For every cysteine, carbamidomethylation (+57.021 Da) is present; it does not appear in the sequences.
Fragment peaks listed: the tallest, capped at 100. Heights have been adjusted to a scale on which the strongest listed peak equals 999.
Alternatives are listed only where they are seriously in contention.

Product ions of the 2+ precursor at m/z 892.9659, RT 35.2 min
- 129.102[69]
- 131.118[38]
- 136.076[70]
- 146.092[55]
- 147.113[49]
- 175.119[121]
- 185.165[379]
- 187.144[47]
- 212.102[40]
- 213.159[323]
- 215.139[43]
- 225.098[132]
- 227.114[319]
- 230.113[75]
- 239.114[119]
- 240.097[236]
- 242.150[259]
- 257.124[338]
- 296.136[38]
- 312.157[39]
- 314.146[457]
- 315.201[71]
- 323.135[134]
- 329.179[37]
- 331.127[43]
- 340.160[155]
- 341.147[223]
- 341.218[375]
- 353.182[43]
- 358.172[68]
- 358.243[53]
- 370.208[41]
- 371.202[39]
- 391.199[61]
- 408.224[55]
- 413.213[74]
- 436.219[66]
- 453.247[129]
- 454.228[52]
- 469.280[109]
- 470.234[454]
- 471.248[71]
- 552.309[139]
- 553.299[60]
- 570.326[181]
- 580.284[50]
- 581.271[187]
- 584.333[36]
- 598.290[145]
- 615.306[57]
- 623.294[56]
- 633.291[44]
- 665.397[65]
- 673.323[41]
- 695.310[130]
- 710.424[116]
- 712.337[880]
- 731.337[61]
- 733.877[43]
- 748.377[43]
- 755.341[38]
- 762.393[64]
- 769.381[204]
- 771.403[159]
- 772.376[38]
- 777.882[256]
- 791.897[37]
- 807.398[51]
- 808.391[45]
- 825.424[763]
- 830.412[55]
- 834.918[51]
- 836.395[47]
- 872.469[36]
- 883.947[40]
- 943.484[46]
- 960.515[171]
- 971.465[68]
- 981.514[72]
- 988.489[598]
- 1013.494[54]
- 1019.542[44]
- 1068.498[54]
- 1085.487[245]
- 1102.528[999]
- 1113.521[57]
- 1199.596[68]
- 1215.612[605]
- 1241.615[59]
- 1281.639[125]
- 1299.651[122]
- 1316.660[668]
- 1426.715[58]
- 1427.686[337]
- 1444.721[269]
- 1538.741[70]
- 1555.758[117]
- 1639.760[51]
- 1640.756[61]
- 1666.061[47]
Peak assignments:
| m/z | ion |
|---|---|
| 136.076 | imm Y |
| 185.165 | a2 |
| 187.144 | internal TL-CO |
| 212.102 | internal QT-H2O |
| 213.159 | b2 |
| 215.139 | internal TL |
| 225.098 | internal SH |
| 227.114 | y2 |
| 230.113 | internal QT |
| 242.150 | internal LQ |
| 257.124 | internal QQ |
| 296.136 | y3-H2O |
| 314.146 | y3 |
| 329.179 | internal TLN |
| 340.160 | internal QQT-H2O |
| 341.218 | b3 |
| 358.172 | internal QQT |
| 370.208 | internal LQQ |
| 391.199 | internal LNY |
| 413.213 | y4 |
| 469.280 | b4 |
| 470.234 | y5 |
| 552.309 | b5-H2O |
| 553.299 | b5-NH3 |
| 570.326 | b5 |
| 580.284 | y6-H2O |
| 581.271 | y6-NH3 |
| 598.290 | y6 |
| 665.397 | b6-H2O |
| 695.310 | y7-NH3 |
| 712.337 | y7 |
| 777.882 | y14-H2O++ |
| 808.391 | y8-NH3 |
| 825.424 | y8 |
| 834.918 | y15-NH3++ |
| 943.484 | b8-NH3 |
| 960.515 | b8 |
| 971.465 | y9-NH3 |
| 988.489 | y9 |
| 1085.487 | y10-NH3 |
| 1102.528 | y10 |
| 1215.612 | y11 |
| 1316.660 | y12 |
| 1426.715 | y13-H2O |
| 1427.686 | y13-NH3 |
| 1444.721 | y13 |
| 1555.758 | y14-NH3 |
Peptide: VLQQTLNYINQGVSHA
Confidence: confident
Runners-up: none in contention
Theoretical neutral mass: 1783.9217 Da | Precursor error: -2.5 ppm | Protein's organism: Homo sapiens | Observed mass: 1783.917 Da | Order not fixed by the main ion series: V1-L2, H15-A16

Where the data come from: Sample from Homo sapiens. Sample conditions: run type: fraction series; strain: Hep3B; material: cells; health: hepatocellular carcinoma; method: Q Exactive, data-dependent LC-MS/MS; fraction: fraction 17. MS2 fragmentation method: HCD.